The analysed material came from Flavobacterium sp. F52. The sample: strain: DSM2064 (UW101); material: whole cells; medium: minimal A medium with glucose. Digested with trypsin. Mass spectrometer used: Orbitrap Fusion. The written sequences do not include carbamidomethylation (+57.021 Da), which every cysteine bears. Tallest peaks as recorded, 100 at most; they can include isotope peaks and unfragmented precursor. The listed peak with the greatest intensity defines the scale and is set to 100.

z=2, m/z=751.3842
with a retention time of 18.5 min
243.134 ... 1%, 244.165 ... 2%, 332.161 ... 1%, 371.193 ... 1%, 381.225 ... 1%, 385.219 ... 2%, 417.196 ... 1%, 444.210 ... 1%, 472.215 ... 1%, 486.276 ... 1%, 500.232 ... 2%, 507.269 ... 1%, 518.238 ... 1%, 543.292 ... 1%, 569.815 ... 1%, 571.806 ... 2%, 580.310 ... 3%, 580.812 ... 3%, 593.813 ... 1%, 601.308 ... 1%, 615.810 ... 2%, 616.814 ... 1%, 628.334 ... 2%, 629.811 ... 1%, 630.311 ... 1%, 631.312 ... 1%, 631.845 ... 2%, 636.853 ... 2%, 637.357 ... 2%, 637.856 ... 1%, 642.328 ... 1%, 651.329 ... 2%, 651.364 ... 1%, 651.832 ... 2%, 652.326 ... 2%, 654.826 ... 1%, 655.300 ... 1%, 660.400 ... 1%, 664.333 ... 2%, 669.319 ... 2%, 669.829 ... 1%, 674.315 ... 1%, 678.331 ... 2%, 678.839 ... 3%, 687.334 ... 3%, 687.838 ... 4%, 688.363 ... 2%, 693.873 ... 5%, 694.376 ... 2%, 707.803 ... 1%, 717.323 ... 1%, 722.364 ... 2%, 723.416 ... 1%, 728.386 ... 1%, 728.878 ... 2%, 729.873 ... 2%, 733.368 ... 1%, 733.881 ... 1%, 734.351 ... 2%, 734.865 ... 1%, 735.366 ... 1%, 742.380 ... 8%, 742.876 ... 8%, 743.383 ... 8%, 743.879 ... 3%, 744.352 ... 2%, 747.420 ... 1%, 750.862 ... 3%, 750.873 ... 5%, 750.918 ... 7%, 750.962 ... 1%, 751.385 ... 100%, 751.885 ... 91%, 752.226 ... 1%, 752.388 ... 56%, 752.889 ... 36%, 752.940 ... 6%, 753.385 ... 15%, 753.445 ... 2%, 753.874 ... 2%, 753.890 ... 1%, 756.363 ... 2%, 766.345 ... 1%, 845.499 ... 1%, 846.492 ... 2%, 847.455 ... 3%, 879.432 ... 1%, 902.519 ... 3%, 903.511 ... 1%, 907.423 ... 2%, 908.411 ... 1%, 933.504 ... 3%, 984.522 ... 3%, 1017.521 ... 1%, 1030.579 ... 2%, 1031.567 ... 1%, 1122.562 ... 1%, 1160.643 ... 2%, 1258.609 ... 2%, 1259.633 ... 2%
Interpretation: SIDTTHTFITTHK
Match confidence: almost certain
Modifications: none; Elemental formula: C66H104N18O22; Monoisotopic mass: 1500.7573 Da; Precursor mass error: -2.3 ppm; Share of listed intensity explained: 69%; Stretches of unproven order: S1-I2, F8-I9, T11-H12
Interpreted peaks: 385.22: y3, 486.28: y4, 847.46: y7, 984.52: y8, 543.29: y9^2+, 593.81: y10^2+, 651.33: y11^2+, 417.20: b4, 518.24: b5, 655.30: b6, 756.36: b7, 678.33: b12^2+, 642.33: y11-18^2+, 500.23: b5-18, 669.32: b12-18^2+, 742.38: precursor-18^2+, 751.39: precursor^2+, 651.83: y11^2+ M+1, 742.88: precursor-18^2+ M+1, 743.38: precursor-18^2+ M+2, 743.88: precursor-18^2+ M+3, 751.89: precursor^2+ M+1, 752.39: precursor^2+ M+2, 752.89: precursor^2+ M+3